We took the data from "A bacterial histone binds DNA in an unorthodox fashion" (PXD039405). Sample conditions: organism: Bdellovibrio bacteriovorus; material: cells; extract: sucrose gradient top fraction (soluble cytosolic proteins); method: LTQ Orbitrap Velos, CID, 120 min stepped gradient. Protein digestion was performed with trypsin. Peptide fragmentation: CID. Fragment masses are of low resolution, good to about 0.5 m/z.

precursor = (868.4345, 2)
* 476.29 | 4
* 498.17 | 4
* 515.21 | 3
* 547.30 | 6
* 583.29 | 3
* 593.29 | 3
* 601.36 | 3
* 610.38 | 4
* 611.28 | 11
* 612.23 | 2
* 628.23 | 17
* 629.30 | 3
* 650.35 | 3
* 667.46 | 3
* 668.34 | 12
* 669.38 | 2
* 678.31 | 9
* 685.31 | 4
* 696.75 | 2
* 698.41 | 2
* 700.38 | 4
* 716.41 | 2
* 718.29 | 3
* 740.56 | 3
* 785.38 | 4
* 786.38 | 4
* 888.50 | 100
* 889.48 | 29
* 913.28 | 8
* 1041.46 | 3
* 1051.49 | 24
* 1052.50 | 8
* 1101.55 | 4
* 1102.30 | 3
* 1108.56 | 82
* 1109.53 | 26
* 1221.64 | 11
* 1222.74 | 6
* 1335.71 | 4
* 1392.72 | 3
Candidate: DDLGNLGYPLMADLTK (prob. 0.99)
Chemical formula: C76H122N18O26S
Calculated mass: 1734.8498 Da
Error: +2.7 ppm
Share of listed intensity explained: 87%
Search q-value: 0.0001
Species: Bdellovibrio bacteriovorus
Stretches of unproven order: D1-L3, P9-L10, D13-K16
Peaks accounted for: 476.29 y4 | 498.17 b5-NH3 | 515.21 b5 | 547.30 y5 | 610.38 b6-H2O | 611.28 b6-NH3 | 612.23 b6-NH3 13C | 628.23 b6 | 629.30 b6 13C | 668.34 b7-NH3 or y12^2+ | 678.31 y6 | 685.31 b7 | 888.50 y8 | 889.48 y8 13C | 1041.46 b10-NH3 | 1051.49 y9 | 1052.50 y9 13C | 1108.56 y10 | 1109.53 y10 13C | 1221.64 y11 | 1222.74 y11 13C | 1335.71 y12 | 1392.72 y13